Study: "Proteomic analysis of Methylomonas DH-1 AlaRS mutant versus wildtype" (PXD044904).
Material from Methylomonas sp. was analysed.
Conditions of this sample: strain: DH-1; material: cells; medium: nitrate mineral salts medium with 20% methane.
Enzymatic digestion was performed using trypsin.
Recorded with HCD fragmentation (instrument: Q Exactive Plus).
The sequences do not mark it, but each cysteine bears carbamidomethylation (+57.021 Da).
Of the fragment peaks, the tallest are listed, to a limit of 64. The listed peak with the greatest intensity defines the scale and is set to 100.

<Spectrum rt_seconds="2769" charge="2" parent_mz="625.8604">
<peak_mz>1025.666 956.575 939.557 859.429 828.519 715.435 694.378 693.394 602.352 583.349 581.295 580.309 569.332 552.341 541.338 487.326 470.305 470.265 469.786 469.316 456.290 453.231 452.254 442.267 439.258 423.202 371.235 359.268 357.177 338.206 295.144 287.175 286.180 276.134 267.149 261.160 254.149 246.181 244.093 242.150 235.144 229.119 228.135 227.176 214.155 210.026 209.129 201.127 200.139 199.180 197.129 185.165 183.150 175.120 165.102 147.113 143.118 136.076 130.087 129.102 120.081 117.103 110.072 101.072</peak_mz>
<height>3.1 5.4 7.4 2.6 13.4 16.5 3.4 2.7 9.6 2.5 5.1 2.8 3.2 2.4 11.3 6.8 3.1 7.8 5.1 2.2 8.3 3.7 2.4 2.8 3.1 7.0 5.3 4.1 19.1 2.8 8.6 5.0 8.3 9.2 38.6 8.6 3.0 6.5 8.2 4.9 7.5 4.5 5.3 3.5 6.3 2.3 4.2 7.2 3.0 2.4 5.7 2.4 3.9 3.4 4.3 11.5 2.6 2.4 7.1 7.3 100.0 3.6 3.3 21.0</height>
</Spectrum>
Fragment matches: 120.08 is imm. F | 267.15 is a2 | 101.07 is imm. Q | 357.18 is internal LDQ | 715.44 is y6 | 828.52 is y7 | 147.11 is y1 | 602.35 is y5 | 276.13 is internal FQ | 295.14 is b2 | 244.09 is internal DQ | 470.27 is internal QILD | 939.56 is y8-NH3 | 129.10 is y1-H2O | 130.09 is y1-NH3 | 423.20 is b3 | 487.33 is y4 | 246.18 is y2 | 214.16 is internal QI-CO | 956.58 is y8 | 469.79 is y8-H2O++ | 242.15 is internal QI | 229.12 is internal LD | 359.27 is y3 | 227.18 is internal IL | 199.18 is internal IL-CO | 469.32 is y4-H2O
Putative peptide: FFQILDQLVK
Est. probability: 0.99
Chemical formula: C61H95N13O15
Calculated mass: 1249.7071 Da
Error: -0.6 ppm
Explained intensity: 69%
Cleavages seen: 8 of 9
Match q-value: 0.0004